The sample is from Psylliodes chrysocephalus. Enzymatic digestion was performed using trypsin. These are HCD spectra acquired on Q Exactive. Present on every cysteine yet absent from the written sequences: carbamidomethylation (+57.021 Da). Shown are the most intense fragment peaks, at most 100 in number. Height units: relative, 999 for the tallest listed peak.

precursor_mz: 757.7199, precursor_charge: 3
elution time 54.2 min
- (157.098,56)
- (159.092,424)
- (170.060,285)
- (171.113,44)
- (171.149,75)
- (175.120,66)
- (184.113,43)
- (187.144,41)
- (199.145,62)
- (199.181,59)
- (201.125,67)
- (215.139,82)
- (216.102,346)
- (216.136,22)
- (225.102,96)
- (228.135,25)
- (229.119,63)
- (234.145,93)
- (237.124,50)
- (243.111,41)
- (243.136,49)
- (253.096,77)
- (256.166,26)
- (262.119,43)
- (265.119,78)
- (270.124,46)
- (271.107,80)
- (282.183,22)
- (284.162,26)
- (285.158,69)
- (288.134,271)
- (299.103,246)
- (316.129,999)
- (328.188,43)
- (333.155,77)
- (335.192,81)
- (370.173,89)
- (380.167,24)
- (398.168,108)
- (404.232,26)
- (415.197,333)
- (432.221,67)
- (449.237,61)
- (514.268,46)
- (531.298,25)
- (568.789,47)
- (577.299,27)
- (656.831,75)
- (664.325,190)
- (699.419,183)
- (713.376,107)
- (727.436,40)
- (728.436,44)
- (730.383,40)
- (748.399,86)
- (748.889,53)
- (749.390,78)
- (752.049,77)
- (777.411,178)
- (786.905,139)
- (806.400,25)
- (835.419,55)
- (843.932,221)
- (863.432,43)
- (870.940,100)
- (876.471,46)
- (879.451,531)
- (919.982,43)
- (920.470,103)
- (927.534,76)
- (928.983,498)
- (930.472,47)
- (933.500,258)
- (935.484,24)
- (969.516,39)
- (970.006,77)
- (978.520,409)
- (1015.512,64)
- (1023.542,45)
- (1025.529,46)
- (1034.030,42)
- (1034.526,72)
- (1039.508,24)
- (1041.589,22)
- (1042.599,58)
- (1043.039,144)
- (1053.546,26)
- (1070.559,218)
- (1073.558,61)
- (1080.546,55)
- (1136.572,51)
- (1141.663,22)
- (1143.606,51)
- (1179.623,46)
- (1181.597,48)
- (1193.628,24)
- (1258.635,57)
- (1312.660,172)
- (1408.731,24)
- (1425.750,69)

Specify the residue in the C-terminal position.
Lysine, written K.

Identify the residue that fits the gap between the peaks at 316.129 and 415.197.
Observed difference: 99.068. Matching residue: valine (V). Residue mass: 99.068.

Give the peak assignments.
234.145 [y2 +SK]; 335.192 [y3 +T]; 449.237 [y4 +N]; 577.299 [y5 +Q]; 664.325 [y6 +S]; 777.411 [y7 +L]; 876.471 [y8 +V]; 933.500 [y9 +G]; 1070.559 [y10 +H]; 1312.660 [y12 +NQ]; 656.831 [y12++]; 1425.750 [y13 +I]; 713.376 [y13++]; 786.905 [y14++ +F]; 843.932 [y15++ +N]; 879.451 [y16++ +A]; 928.983 [y17++ +V]; 978.520 [y18++ +V]; 1043.039 [y19++ +E]; 316.129 [b2 +WE]; 415.197 [b3 +V]; 514.268 [b4 +V]; 216.136 [y2-H2O]; 1181.597 [y11-NH3]; 1408.731 [y13-NH3]; 835.419 [y15-NH3++]; 870.940 [y16-NH3++]; 919.982 [y17-H2O++]; 920.470 [y17-NH3++]; 969.516 [y18-H2O++]; 970.006 [y18-NH3++]; 1034.030 [y19-H2O++]; 1034.526 [y19-NH3++]; 288.134 [a2]; 752.049 [precursor-NH3+++]; 157.098 [int. GV]; 171.113 [int. VA]; 171.149 [int. VV-CO]; 199.145 [int. VV]; 201.125 [int. LS]; 228.135 [int. IN]; 229.119 [int. EV]; 262.119 [int. NF]; 285.158 [int. VAN]; 328.188 [int. EVV]; 333.155 [int. ANF]; 380.167 [int. NQH]; 432.221 [int. VANF]; 159.092 [imm W]

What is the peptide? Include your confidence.
WEVVANFINQHGVLSQNTSK [0.99]